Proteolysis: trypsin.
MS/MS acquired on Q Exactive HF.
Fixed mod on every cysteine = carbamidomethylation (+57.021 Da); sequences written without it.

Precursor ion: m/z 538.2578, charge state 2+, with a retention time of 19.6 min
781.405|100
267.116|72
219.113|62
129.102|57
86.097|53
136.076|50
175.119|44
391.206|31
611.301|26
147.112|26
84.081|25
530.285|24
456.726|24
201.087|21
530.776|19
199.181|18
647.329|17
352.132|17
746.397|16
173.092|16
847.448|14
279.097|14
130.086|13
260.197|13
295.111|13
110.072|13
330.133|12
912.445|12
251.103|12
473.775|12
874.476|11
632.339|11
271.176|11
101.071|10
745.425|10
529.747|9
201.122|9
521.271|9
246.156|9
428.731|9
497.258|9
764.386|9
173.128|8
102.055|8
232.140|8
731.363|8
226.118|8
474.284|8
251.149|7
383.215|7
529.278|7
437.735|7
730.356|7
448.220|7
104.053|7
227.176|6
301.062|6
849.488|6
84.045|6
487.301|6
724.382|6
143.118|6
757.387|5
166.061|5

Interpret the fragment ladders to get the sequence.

Converting the precursor at m/z 538.2578 (2+) to neutral mass gives 1074.501 Da.

y ions in order from the C-terminus, measured from water plus a proton (19.018):
y1 175.119: +156.101 = R
y2 246.156: +71.037 = A
y3 383.215: +137.059 = H
y4 497.258: +114.043 = N
y5 611.301: +114.043 = N
y6 724.382: +113.081 = L/I
y7 781.405: +57.023 = G
y8 912.445: +131.040 = M
Going from the last y ion to the whole peptide (MH+): 163.06 = Y

Reading from the N-terminal end, the b series starts at a proton (1.007):
b2 295.111: +294.104 = a gap consistent with F + M(+15.99), or M + Y
b3 352.132: +57.021 = G

The peptide comes out as YMGLNNHAR, calculated mass 1074.503 Da. Note that the steps do not separate L from I.

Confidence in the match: 99%
Annotation: 86.097 = imm(L/I), 104.053 = imm(M), 110.072 = imm(H), 136.076 = imm(Y), 175.119 = y1, 246.156 = y2, 267.116 = a2, 295.111 = b2, 352.132 = b3, 383.215 = y3, 391.206 = y7^2+, 456.726 = y8^2+, 497.258 = y4, 529.747 = prec-NH3^2+, 611.301 = y5, 724.382 = y6, 764.386 = y7-NH3, 781.405 = y7, 912.445 = y8